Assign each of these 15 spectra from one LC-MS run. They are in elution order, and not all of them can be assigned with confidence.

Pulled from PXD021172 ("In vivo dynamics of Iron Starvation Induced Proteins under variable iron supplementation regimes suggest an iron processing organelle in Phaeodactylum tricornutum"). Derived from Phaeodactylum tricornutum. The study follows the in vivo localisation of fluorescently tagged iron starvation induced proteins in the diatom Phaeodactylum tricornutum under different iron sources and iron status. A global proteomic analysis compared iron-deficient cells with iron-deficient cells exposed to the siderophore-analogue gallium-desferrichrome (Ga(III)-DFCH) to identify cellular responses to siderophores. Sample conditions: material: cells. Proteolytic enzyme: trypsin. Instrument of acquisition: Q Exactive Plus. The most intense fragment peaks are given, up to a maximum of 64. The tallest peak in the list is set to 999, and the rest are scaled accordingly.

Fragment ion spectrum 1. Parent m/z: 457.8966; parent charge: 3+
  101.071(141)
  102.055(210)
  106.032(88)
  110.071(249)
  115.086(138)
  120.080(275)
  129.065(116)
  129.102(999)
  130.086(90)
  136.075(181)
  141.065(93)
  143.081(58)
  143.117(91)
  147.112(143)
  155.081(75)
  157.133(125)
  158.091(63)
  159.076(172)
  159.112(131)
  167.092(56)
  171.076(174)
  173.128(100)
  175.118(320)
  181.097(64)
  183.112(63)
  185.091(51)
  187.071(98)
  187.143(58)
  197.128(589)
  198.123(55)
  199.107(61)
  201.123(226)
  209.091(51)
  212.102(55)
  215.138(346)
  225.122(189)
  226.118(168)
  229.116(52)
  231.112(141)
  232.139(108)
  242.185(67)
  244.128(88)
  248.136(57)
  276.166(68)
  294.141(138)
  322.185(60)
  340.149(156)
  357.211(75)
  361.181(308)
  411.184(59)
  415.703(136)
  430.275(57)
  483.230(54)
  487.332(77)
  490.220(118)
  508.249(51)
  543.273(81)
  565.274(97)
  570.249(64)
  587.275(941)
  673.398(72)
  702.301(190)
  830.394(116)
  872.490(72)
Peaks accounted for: y1 +R (175.118), y2 +E(+57.02) (361.181), y2++ (181.097), y3 +E (490.220), y4 +P (587.275), y4++ (294.141), y5 +D (702.301), y6 +K (830.394), y6++ (415.703), y9++ +DAI (565.274), y1-NH3 (158.091), y4-NH3 (570.249), b2-H2O (225.122), b3-H2O (340.149), b4-H2O (411.184), a1 (102.055), a2 (215.138), int(IKD) (357.211)
Hits:
* ELDAIKDPEE(+57.02)R (moderate, 70%)
* another sequence or form (very weak, 30%)
Observed mass: 1370.668 Da

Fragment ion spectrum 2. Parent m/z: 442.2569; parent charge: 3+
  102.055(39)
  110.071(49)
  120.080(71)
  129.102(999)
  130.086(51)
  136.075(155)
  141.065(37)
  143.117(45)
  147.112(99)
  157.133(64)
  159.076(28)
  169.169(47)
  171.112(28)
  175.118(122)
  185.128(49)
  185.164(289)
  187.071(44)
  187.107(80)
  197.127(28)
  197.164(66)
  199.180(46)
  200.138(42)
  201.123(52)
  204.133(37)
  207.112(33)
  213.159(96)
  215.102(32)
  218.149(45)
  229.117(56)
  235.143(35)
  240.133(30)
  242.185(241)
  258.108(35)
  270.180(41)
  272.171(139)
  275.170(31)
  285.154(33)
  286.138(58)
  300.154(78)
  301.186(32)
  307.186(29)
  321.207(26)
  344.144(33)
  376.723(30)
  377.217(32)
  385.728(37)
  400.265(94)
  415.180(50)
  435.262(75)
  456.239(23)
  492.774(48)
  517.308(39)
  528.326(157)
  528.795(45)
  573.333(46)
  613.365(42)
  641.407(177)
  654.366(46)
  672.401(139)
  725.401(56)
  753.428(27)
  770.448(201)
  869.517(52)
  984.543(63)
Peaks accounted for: y1 +R (175.118), y2 +P (272.171), y3 +K (400.265), y4 +Q (528.326), y5 +I (641.407), y5++ (321.207), y6 +E (770.448), y6++ (385.728), y7 +V (869.517), y7++ (435.262), y8 +D (984.543), y8++ (492.774), b2 +(+57.02)-VL (270.180), b4 +AD (456.239), y6-NH3 (753.428), y6-H2O++ (376.723), y6-NH3++ (377.217), a1 (129.102), a2 (242.185), int(LA-CO) (157.133), int(AD-CO) (159.076), int(LA) (185.128), int(AD) (187.071), int(DV-CO) (187.107), int(VE-CO) (201.123), int(DV) (215.102), int(VE) (229.117), int(ADV) (286.138), int(LAD) (300.154), int(DVE) (344.144), int(ADVE) (415.180), imm. E (102.055)
Hits:
* (+57.02)-VLADVEIQKPR (moderate, 70%)
* another sequence or form (very weak, 30%)
Observed mass: 1323.749 Da

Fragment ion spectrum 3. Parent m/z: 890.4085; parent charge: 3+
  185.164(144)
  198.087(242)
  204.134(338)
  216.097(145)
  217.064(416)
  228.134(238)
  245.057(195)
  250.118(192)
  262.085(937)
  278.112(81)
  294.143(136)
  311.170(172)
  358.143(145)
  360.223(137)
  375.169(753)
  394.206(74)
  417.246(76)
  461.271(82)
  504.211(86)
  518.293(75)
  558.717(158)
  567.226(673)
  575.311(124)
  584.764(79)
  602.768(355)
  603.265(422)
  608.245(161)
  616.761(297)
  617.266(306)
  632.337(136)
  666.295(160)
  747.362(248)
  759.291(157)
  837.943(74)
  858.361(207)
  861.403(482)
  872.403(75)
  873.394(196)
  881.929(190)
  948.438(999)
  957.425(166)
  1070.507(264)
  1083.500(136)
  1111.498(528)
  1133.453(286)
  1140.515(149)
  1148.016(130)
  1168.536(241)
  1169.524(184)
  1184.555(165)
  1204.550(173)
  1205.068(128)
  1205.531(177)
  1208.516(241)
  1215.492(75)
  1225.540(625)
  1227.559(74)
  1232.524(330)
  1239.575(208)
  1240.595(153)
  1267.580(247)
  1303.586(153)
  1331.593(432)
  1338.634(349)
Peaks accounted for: y3 +NVK (360.223), y4 +T (461.271), y5 +N (575.311), y6 +D(+57.02) (747.362), y7 +N (861.403), y8 +S (948.438), y9 +Y (1111.498), y10 +N (1225.540), y11 +I (1338.634), y18++ (1083.500), y19++ +E (1148.016), y20++ +L (1204.550), b2 +M(+15.99)N (262.085), b3 +L (375.169), b4 +E (504.211), b9 (1133.453), b9++ (567.226), b10 +V (1232.524), b10++ (616.761), b11 +V (1331.593), b11++ (666.295), y10-NH3 (1208.516), b2-CH4SO (198.087), b2-NH3 (245.057), b3-CH4SO (311.170), b3-NH3 (358.143), b9-NH3++ (558.717), b10-NH3 (1215.492), b10-NH3++ (608.245), b11-CH4SO (1267.580), a11 (1303.586), int(NT) (216.097), int(NL) (228.134), int(NY-CO) (250.118), int(NY) (278.112), b10++ 13C (617.266)
Hits:
* M(+15.99)NLEENDRDVVINYSND(+57.02)NTNVK (weak, 40%)
* M(+15.99)NLEENDRDVVINYSNDNTNVK(+57.02) (very weak, 30%)
* another sequence or form (very weak, 30%)
These differ only in where the modification sits.
Observed mass: 2668.204 Da

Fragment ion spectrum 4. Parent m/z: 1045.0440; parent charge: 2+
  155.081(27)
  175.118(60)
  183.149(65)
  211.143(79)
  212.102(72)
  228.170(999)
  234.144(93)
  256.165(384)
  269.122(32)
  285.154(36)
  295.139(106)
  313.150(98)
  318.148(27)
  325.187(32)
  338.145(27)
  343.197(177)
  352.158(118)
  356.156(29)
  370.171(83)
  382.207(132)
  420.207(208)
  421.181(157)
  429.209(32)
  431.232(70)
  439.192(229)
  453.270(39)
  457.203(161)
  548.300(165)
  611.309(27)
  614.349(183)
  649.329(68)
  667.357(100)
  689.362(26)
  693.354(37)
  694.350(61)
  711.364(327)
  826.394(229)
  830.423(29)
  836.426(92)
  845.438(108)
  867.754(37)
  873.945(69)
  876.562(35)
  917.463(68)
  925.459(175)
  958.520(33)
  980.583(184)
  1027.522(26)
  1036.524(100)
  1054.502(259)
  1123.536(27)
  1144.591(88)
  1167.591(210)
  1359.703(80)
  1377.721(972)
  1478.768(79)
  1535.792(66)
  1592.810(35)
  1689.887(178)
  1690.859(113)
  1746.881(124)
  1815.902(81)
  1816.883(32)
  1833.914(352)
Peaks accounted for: y2 +SK (234.144), y4 +GE (420.207), y5 +K (548.300), y6 +Y (711.364), y7 +D (826.394), y8 +V (925.459), y9 +E (1054.502), y10 +I (1167.591), y12 +PI (1377.721), y12++ (689.362), y13 +T (1478.768), y14 +G (1535.792), y15 +G (1592.810), y16++ +P (845.438), y17 +G (1746.881), y17++ (873.945), y18 +S (1833.914), y18++ (917.463), b2 +(+57.02)-VV (256.165), b3 +S (343.197), b7 (611.309), y6-H2O (693.354), y12-H2O (1359.703), y16-H2O++ (836.426), y18-H2O (1815.902), y18-NH3 (1816.883), b3-H2O (325.187), b4-H2O (382.207), b8-H2O (694.350), a2 (228.170), parent-NH3++ (1036.524), int(GP) (155.081), int(PI-CO) (183.149), int(PI) (211.143), int(GPG) (212.102), int(GPGG) (269.122), int(PGGT) (313.150), int(PIIE) (453.270)
Hits:
* (+57.02)-VVSGPGGTPIIEVDYKGESK (weak, 50%)
* another sequence or form (weak, 50%)
Observed mass: 2088.073 Da

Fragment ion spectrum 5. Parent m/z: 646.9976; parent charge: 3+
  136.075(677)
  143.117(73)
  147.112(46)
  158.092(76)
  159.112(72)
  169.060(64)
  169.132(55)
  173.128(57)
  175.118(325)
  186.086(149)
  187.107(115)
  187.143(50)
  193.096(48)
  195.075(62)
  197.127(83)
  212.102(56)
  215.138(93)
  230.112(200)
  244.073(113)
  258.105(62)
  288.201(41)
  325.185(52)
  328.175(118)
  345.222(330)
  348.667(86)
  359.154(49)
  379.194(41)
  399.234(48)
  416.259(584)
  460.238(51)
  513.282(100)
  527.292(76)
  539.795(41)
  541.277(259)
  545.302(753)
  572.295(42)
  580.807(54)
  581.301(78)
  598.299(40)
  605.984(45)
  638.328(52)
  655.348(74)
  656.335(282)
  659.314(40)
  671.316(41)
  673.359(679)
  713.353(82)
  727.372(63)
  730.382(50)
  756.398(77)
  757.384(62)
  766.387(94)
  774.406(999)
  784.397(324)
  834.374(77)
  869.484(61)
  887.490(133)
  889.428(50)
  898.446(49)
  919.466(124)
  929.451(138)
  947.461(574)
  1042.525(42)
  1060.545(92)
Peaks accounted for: y1 +R (175.118), y2 +I (288.201), y3 +G (345.222), y4 +A (416.259), y5 +E (545.302), y6 +Q (673.359), y7 +T (774.406), y8 +L (887.490), b8 (889.428), y1-NH3 (158.092), y4-NH3 (399.234), y5-H2O (527.292), y6-H2O (655.348), y6-NH3 (656.335), y6-H2O++ (328.175), y7-H2O (756.398), y7-NH3 (757.384), y7-NH3++ (379.194), y8-H2O (869.484), y11-H2O++ (580.807), y11-NH3++ (581.301), b5-CH4SO (598.299), a1 (143.117), int(LT-CO) (187.143), int(LT-H2O) (197.127), int(TQ-H2O) (212.102), int(LT) (215.138), int(TQ) (230.112), int(QE) (258.105), int(TQE) (359.154), imm. Y (136.075)
Hits:
* (+57.02)-IC(+57.02)M(+15.99)LAVAGYLTQEAGIR (weak, 60%)
* another sequence or form (weak, 40%)
Observed mass: 1937.971 Da

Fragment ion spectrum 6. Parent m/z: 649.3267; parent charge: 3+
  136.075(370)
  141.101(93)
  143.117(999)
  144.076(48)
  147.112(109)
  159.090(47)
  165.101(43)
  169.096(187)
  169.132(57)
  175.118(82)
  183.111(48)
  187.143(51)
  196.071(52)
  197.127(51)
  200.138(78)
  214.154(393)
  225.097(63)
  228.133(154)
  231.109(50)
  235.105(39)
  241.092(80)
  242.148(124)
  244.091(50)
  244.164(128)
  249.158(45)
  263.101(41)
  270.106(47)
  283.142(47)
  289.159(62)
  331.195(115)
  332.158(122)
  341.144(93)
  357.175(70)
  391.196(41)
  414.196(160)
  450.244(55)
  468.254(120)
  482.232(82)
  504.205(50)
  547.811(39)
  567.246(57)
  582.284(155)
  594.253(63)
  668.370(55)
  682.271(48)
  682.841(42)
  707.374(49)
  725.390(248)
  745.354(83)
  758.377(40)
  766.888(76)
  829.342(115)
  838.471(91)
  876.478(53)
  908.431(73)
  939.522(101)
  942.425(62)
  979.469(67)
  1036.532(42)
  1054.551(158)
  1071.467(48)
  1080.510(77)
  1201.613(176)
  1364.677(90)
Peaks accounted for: y1 +K (147.112), y2 +P (244.164), y3 +S (331.195), y4 +H (468.254), y6 +TV (668.370), y7 +G (725.390), y8 +L (838.471), y9 +T (939.522), y10 +D (1054.551), y11 +F (1201.613), y12 +Y (1364.677), y12++ (682.841), y14++ +PA (766.888), b2 +(+57.02)-LA (242.148), b4 +GD (414.196), b6 +PA (582.284), b7 +Y (745.354), y4-H2O (450.244), y7-H2O (707.374), y10-H2O (1036.532), y14-NH3++ (758.377), a1 (143.117), a2 (214.154), int(PA-CO) (141.101), int(PA) (169.096), int(HS) (225.097), int(AY) (235.105), int(AGD) (244.091), int(FD) (263.101), int(GDP) (270.106), int(PAY) (332.158), int(AGDP) (341.144), int(PAYFD) (594.253), imm. Y (136.075)
Hits:
* (+57.02)-LAGDPAYFDTLGTVHSPK (moderate, 70%)
* another sequence or form (very weak, 30%)
Observed mass: 1944.958 Da

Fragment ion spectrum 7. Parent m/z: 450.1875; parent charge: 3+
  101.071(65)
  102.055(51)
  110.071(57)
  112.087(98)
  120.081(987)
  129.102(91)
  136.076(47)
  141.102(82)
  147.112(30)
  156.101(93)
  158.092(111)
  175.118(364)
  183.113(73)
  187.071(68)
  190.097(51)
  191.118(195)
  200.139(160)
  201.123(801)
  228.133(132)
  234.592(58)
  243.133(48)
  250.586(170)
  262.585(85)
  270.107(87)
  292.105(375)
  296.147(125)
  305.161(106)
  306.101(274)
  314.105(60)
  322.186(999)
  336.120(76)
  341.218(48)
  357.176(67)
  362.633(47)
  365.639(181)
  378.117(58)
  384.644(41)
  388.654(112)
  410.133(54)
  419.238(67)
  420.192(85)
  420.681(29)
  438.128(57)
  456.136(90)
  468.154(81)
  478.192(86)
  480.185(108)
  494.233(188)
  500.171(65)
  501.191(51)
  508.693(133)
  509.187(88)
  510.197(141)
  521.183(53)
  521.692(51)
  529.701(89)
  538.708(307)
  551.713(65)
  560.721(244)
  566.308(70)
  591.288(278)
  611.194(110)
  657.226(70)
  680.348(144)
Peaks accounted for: y1 +R (175.118), y2 +F (322.186), y4 +GD (494.233), y5 +P (591.288), y5++ (296.147), y9++ (510.197), y10++ +T (560.721), b6 (611.194), y1-NH3 (158.092), y2-NH3 (305.161), y9-H2O++ (501.191), y10-H2O++ (551.713), a2 (201.123), int(PGD) (270.107), imm. R-NH3 (112.087), imm. F (120.081)
Hits:
* DITGGEFPGDFR, carrying a calcium ion in place of two protons (+37.947 Da) at an undetermined site (strong, 90%)
Observed mass: 1347.541 Da

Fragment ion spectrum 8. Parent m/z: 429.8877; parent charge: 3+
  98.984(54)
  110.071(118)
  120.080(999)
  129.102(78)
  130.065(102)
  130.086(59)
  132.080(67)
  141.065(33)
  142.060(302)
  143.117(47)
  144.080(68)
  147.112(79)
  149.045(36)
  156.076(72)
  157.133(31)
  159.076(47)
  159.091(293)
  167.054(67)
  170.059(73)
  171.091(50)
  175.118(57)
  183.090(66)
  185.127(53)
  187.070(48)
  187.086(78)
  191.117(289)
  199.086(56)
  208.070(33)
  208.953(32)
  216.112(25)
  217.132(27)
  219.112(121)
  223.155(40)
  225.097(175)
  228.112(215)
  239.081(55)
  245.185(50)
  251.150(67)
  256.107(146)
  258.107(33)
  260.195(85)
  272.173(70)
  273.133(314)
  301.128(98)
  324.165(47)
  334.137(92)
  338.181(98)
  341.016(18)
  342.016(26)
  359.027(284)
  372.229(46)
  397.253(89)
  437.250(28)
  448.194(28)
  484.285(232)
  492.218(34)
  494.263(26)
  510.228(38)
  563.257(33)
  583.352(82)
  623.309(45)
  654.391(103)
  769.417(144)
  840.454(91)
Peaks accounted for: y1 +K (147.112), y2 +L (260.195), y3 +H (397.253), y4 +S (484.285), y5 +V (583.352), y6 +A (654.391), y7 +D (769.417), y8 +A (840.454), y9++ +F (494.263), b2 +(+57.02)-GW (301.128), b3 +F (448.194), y1-H2O (129.102), y1-NH3 (130.086), a2 (273.133), int(AD-CO) (159.076), int(AD) (187.070), int(FA-CO) (191.117), int(FA) (219.112), int(HL-CO) (223.155), int(SH) (225.097), int(HL) (251.150), int(ADA) (258.107), int(VSH) (324.165), int(FAD) (334.137), int(SHL) (338.181), int(VSHL) (437.250), imm. H (110.071), imm. F (120.080), imm. W (159.091)
Hits:
* (+57.02)-GWFADAVSHLK (moderate, 70%)
* another sequence or form (very weak, 30%)
Observed mass: 1286.641 Da

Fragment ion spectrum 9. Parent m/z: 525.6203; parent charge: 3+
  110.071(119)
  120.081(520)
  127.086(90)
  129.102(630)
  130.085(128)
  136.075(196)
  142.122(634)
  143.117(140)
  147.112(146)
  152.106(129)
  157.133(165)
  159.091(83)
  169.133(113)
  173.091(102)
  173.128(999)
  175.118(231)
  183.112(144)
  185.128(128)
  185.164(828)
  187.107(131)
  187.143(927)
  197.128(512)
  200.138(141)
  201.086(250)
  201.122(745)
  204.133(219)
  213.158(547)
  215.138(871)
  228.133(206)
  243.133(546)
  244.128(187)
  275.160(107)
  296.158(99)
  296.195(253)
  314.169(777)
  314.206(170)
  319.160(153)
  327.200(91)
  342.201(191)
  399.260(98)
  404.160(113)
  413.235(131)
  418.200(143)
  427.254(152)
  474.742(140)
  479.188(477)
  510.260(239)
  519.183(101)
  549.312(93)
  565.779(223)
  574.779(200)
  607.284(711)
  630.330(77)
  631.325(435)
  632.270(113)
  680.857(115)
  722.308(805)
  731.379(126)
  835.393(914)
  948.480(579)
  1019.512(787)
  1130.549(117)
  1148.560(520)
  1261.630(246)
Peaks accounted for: y1 +K (147.112), y2 +D(+57.02) (319.160), y3 +C(+57.02) (479.188), y4 +K (607.284), y5 +D (722.308), y6 +L (835.393), y6++ (418.200), y7 +L (948.480), y7++ (474.742), y8 +A (1019.512), y8++ (510.260), y9 +E (1148.560), y9++ (574.779), y10 +L (1261.630), y10++ (631.325), y11++ +V (680.857), y12++ +T (731.379), b2 +IT (215.138), b3 +V (314.206), y1-H2O (129.102), y1-NH3 (130.085), y9-H2O (1130.549), y9-H2O++ (565.779), b2-H2O (197.128), b3-H2O (296.195), a2 (187.143), int(AL-CO) (157.133), int(EA-CO) (173.091), int(TV-CO) (173.128), int(TV-H2O) (183.112), int(AL) (185.128), int(VL-CO) (185.164), int(EA) (201.086), int(TV) (201.122), int(VL) (213.158), int(LE) (243.133), int(DK) (244.128), int(LEA-H2O) (296.158), int(LEA) (314.169), int(VLE) (342.201), int(DKC(+57.02)) (404.160), int(VLEA) (413.235), int(LEAL) (427.254)
Hits:
* ITVLEALLDKC(+57.02)D(+57.02)K (moderate, 75%)
* another sequence or form (very weak, 25%)
Observed mass: 1573.839 Da

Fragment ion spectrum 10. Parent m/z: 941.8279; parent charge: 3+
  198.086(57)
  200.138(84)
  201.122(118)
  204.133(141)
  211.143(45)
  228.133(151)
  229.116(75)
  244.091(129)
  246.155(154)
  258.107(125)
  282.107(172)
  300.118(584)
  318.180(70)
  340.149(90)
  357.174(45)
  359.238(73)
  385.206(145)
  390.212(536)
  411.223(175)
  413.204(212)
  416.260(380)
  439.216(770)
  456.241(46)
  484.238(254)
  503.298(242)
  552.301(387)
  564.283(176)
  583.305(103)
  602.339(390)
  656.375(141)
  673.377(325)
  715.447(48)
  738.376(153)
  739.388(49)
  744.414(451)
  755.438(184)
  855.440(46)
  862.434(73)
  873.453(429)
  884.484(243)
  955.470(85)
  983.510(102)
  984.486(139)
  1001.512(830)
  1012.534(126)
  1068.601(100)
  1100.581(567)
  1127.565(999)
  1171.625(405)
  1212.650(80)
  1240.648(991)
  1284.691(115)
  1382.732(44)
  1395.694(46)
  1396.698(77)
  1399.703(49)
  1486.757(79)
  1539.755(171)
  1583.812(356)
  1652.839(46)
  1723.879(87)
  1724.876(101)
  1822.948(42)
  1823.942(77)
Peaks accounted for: y2 +AR (246.155), y3 +L (359.238), y4 +G (416.260), y5 +W (602.339), y6 +A (673.377), y7 +A (744.414), y8 +E (873.453), y9 +Q (1001.512), y10 +V (1100.581), y11 +A (1171.625), y12 +L (1284.691), y14 +SD (1486.757), y15 +P (1583.812), b6 (656.375), b7 +V (755.438), b8 +E (884.484), b9 +Q (1012.534), b10 +D (1127.565), b10++ (564.283), b11 +L (1240.648), b14 +PSD (1539.755), b15 +L (1652.839), b16 +A (1723.879), b17 +V (1822.948), y8-H2O (855.440), y9-H2O (983.510), y9-NH3 (984.486), a11 (1212.650), int(VQ-CO) (200.138), int(IN(+0.98)-CO) (201.122), int(LP) (211.143), int(VQ) (228.133), int(IN(+0.98)) (229.116), int(QD) (244.091), int(EQ) (258.107), int(PSD-H2O) (282.107), int(PSD) (300.118), int(VEQ) (357.174), int(DLPS) (413.204), int(PSDLA) (484.238), int(PSDLAV) (583.305), b16 13C (1724.876), b17 13C (1823.942)
Hits:
* TAVRIN(+0.98)VEQDLPSDLAVQEAAWGLAR (strong, 90%)
Molecular formula: C123H199N35O41
Calculated monoisotopic mass: 2822.4563 Da
Error: +2.0 ppm
Intensity explained: 75%
Observed mass: 2822.462 Da

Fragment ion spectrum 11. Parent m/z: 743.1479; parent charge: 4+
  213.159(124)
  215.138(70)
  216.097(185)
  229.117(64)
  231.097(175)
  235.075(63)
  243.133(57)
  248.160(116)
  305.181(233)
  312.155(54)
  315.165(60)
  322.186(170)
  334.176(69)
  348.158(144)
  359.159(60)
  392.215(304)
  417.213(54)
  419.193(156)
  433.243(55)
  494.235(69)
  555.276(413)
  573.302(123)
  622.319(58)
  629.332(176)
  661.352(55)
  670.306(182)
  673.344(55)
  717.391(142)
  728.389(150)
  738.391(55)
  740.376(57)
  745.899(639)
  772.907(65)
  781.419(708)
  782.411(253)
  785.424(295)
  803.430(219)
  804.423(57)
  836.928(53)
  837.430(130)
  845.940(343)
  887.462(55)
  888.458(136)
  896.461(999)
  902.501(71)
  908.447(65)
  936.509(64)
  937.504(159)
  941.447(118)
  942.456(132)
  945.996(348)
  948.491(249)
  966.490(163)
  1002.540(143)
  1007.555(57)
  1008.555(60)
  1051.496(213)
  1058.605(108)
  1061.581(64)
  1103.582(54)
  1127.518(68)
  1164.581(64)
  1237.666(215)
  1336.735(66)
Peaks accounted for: y2 +TK (248.160), y3 +G (305.181), y4 +S (392.215), y5 +Y (555.276), y6 +D (670.306), y10 (1051.496), y11 +L (1164.581), y13++ +IR (717.391), y14++ +G (745.899), y15++ +A (781.419), y16++ +E (845.940), y17++ +T (896.461), y18++ +V (945.996), y19++ +L (1002.540), b8 (803.430), b9 +Y (966.490), b19++ (1008.555), y15-NH3++ (772.907), y16-H2O++ (836.928), y16-NH3++ (837.430), y17-H2O++ (887.462), y21-H2O++ (1103.582), b6-H2O (629.332), b8-H2O (785.424), b9-H2O (948.491), int(LV) (213.159), int(ID) (229.117), int(TE) (231.097), int(GYL) (334.176), int(M(+31.99)LA) (348.158), int(VGYL) (433.243)
Hits:
* ISM(+31.99)LAVVGYLVTEAGIRLPGNIDYSGTK (moderate, 80%)
* another sequence or form (very weak, 20%)
Observed mass: 2968.562 Da

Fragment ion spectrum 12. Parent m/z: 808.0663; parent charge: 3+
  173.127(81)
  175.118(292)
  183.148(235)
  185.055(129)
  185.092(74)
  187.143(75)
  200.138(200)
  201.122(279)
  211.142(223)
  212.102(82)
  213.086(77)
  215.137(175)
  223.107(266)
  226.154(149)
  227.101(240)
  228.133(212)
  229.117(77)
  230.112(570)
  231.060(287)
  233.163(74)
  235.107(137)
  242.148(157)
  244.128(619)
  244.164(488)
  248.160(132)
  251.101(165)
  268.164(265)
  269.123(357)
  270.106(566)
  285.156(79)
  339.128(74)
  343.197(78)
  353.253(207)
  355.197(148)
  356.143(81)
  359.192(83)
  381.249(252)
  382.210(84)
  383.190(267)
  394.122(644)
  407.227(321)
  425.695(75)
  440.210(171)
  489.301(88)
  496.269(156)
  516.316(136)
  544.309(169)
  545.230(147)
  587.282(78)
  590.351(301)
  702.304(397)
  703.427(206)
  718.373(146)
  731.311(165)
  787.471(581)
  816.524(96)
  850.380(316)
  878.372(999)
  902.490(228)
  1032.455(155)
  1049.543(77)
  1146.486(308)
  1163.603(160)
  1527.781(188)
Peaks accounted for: y2 +PK (244.164), y3 +Y (407.227), y7 (787.471), y8 +D (902.490), y9 +F (1049.543), y10 +N (1163.603), b4 (545.230), b5 +W (731.311), b6 +F (878.372), b8 +PG (1032.455), b9 +N (1146.486), y2-H2O (226.154), y14-NH3 (1527.781), a6 (850.380), int(PLG) (268.164), int(PGN) (269.123), int(GNL) (285.156), int(PLGL) (381.249), int(DPLG) (383.190), int(PLGLY) (544.309)
Hits:
* (+57.02)-TDDRWFPGNLNFDPLGLYPK (weak, 55%)
* TDD(+57.02)RWFPGNLNFDPLGLYPK (very weak, 10%)
* TD(+57.02)DRWFPGNLNFDPLGLYPK (very weak, 10%)
* another sequence or form (very weak, 25%)
These differ only in where the modification sits.
Observed mass: 2421.177 Da

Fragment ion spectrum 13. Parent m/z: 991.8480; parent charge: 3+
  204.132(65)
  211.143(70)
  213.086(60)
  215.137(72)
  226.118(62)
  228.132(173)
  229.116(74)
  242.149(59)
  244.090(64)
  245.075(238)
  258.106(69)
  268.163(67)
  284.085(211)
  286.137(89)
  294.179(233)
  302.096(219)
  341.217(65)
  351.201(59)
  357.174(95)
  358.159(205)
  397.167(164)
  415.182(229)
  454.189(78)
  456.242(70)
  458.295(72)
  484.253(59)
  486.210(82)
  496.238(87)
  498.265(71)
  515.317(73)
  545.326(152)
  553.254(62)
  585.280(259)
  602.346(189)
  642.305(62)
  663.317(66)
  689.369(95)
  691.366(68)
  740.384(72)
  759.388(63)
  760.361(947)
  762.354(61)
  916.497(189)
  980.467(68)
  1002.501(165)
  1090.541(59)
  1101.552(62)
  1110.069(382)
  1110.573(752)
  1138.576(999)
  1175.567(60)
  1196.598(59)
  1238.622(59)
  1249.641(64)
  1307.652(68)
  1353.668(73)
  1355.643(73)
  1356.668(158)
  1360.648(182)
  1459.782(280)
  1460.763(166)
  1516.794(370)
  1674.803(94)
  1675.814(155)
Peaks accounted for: y4 (458.295), y5 +S (545.326), y12 (1249.641), y14 +PL (1459.782), y21++ (1110.069), b2 +ED(+57.02) (302.096), b3 +L (415.182), b6 +VGA (642.305), y21-NH3++ (1101.552), b2-H2O (284.085), b3-H2O (397.167), b4-H2O (496.238), b5-H2O (553.254), int(VGA) (228.132), int(GAI) (242.149), int(PLG) (268.163), int(SPT) (286.137), int(PPV) (294.179), int(LVGA) (341.217), int(PPVG) (351.201), int(PPVGF) (498.265), y21++ 13C (1110.573)
Hits:
* ED(+57.02)LVGAIPPVGFFDPLGFADKADSPTLK (very weak, 20%)
* E(+57.02)DLVGAIPPVGFFDPLGFADKADSPTLK (very weak, 15%)
* another sequence or form (moderate, 65%)
These differ only in where the modification sits.
Observed mass: 2972.522 Da

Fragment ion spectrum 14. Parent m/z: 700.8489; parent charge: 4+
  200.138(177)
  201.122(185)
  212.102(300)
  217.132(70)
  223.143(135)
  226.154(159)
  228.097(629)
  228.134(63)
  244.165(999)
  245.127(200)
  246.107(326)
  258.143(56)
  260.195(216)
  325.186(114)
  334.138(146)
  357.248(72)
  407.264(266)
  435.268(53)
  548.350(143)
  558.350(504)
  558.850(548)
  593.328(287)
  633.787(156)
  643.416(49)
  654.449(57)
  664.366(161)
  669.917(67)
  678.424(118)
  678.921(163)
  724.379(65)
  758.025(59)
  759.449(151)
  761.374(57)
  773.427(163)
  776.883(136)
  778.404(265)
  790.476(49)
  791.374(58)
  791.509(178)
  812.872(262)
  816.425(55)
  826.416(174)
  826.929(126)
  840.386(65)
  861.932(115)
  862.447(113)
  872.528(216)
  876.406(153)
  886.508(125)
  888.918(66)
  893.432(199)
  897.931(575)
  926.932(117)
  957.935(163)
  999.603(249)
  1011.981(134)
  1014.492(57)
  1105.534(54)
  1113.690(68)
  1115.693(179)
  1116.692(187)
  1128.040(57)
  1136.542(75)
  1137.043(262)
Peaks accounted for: y2 +LK (260.195), y3 +F (407.264), y5 +GE (593.328), y6 +A (664.366), y7 +N (778.404), y8 +D (893.432), y18++ (957.935), y19++ +L (1014.492), y21++ +PF (1136.542), b3 +AVS (258.143), b8 (773.427), b9 +L (886.508), y7-NH3 (761.374), y8-NH3 (876.406), y21-NH3++ (1128.040), int(SSA-H2O) (228.097), int(SSA) (246.107), int(INP) (325.186), int(GEF) (334.138)
Hits:
* AVSSALPFLSINPTSGVDLDNAGEFLK with a calcium ion in place of two protons (+37.947 Da) (unlocalised) (weak, 40%)
* another sequence or form (weak, 60%)
Observed mass: 2799.366 Da

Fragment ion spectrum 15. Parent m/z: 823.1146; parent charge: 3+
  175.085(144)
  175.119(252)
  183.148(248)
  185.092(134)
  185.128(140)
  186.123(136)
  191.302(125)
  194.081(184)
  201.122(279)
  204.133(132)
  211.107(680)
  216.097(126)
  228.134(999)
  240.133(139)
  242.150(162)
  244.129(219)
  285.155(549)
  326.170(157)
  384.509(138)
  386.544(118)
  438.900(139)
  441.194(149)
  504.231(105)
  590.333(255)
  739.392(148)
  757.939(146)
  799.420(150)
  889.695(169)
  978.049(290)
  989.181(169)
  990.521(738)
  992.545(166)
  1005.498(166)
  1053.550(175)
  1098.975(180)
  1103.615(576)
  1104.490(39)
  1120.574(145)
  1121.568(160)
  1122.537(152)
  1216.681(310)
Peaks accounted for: y5 (590.333), y9 (990.521), y10 +L (1103.615), y11 +L (1216.681), y17++ (978.049), b2 +VQ (228.134), b3 +G (285.155), b13++ (739.392), b2-NH3 (211.107)
Hits:
* VQGNNPLD(+57.02)DLKLLGETIGC(+57.02)LIK (very weak, 15%)
* VQGNNPLDD(+57.02)LKLLGETIGC(+57.02)LIK (very weak, 15%)
* VQGNNPLDDLK(+57.02)LLGETIGC(+57.02)LIK (very weak, 5%)
* another sequence or form (moderate, 65%)
These differ only in where the modification sits.
Observed mass: 2466.322 Da